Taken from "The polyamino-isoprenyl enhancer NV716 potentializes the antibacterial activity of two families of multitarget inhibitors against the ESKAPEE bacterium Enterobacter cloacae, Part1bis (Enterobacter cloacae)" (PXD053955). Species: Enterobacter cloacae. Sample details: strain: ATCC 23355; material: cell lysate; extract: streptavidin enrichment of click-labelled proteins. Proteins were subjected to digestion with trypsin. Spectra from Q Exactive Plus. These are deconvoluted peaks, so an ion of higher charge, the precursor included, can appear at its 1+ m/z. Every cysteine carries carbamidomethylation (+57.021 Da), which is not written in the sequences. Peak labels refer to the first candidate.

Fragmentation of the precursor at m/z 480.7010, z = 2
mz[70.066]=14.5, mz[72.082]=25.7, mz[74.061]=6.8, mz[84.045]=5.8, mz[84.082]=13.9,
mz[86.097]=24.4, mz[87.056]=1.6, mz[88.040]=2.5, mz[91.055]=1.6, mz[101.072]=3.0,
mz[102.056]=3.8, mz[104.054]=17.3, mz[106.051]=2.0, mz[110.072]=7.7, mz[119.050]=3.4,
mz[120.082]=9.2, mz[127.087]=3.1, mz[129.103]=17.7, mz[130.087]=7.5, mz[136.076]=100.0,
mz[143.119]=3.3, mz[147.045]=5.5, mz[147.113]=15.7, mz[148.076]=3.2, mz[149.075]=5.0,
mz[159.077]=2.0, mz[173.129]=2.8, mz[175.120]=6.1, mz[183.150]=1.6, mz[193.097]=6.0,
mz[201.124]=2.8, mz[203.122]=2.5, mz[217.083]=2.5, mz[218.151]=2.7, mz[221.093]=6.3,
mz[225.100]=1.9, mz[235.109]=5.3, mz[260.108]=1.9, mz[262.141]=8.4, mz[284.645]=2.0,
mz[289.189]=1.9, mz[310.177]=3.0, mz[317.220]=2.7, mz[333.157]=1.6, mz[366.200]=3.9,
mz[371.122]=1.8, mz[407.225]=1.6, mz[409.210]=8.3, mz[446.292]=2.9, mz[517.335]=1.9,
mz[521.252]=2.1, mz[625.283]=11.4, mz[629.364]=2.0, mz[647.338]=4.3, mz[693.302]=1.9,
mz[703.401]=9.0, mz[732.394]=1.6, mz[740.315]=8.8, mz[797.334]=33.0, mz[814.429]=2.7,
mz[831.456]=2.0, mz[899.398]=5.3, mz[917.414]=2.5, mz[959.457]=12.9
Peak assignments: immonium Y at 136.076, y7 at 797.334, y1-H2O at 129.103, y1 at 147.113, immonium K-NH3 at 84.082, y5 at 625.283, immonium F at 120.082, y6 at 740.315, y2 at 262.141, y3 at 409.210, y1-NH3 at 130.087, b2 at 221.093, a2 at 193.097, immonium E-H2O at 84.045, immonium E at 102.056, immonium D at 88.040, int(SE) at 217.083
Assignment: YGDSEFDK
Estimated probability: 0.99
Formula: C42H57N9O17 | Monoisotopic mass: 959.3872 Da | Precursor error: +0.2 ppm | Matched intensity: 53% | Protein's organism: Enterobacter cloacae | Observed mass: 959.387 Da | Residues whose order the peaks leave open: S4-E5